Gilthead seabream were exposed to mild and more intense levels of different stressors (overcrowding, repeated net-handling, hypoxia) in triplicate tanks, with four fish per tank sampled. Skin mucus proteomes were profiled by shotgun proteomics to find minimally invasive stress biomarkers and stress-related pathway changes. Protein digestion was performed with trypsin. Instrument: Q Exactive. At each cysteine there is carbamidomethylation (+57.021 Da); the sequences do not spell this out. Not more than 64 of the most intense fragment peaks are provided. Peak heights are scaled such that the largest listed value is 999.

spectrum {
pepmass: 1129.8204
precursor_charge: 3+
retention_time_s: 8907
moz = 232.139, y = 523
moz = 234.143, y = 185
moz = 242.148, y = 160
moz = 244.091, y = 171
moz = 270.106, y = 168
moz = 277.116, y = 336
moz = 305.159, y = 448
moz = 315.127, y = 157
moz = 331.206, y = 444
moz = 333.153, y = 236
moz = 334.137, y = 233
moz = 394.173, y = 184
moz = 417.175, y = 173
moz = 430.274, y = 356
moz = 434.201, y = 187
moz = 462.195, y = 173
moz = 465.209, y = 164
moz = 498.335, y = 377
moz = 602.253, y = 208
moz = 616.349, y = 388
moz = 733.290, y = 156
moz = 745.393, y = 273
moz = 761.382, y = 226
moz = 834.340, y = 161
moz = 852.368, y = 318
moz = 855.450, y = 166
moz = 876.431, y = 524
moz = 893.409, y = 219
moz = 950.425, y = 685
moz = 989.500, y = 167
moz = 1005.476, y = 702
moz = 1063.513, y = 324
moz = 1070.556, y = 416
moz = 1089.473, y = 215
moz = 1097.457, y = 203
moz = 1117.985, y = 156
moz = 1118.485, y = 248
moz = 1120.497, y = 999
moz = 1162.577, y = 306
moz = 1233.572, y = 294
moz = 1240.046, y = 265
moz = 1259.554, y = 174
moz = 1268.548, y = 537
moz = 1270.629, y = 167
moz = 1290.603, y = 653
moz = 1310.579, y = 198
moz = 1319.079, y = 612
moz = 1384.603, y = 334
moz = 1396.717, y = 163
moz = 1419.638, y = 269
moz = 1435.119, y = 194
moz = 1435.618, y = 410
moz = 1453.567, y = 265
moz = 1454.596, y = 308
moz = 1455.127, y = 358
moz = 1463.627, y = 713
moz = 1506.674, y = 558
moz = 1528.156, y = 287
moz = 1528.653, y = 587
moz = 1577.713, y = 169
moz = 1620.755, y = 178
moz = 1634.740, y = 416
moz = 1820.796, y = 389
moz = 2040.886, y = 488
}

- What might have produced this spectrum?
  1) GGAFEGTMTGPFGHGYGEGASEGIDEMEWVVGR, probable

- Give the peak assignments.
  y9 1120.497 | y28++ 1463.627 | y8 1005.476 | y11 1290.603 | y25++ 1319.079 | y29++ 13C 1528.653 | y13 1506.674 | y24++ 1268.548 | y7 876.431 | y2 232.139 | y19 2040.886 | a4 305.159 | y3 331.206 | y15 1634.740 | y27++ 13C 1435.618 | y17 1820.796 | y5 616.349 | y28-NH3++ 1455.127 | y4 430.274 | internal FE 277.116 | y26++ 1384.603 | y10 1233.572 | y29++ 1528.156 | y6 745.393 | y12 1419.638 | y23++ 1240.046 | y21++ 13C 1118.485 | b4 333.153 | internal FEG 334.137 | y20++ 1089.473 | b7-H2O 602.253 | y25-NH3++ 1310.579 | y27++ 1435.119 | a5 434.201 | y24-H2O++ 1259.554 | b5 462.195 | internal GEG 244.091 | y14 1577.713 | b9-H2O 834.340 | internal GEGA 315.127 | b8-H2O 733.290 | y21++ 1117.985
Likely co-fragmented peptide: DGSLQQLLSGENEAYDYDLIVIGGGSGGLACSK, 3+, precursor 1129.54. Ions: y2 234.143 | y3 394.173 | y4 465.209 | b8 855.450 | y10 893.409 | y11 950.425 | y12 1063.513 | y13 1162.577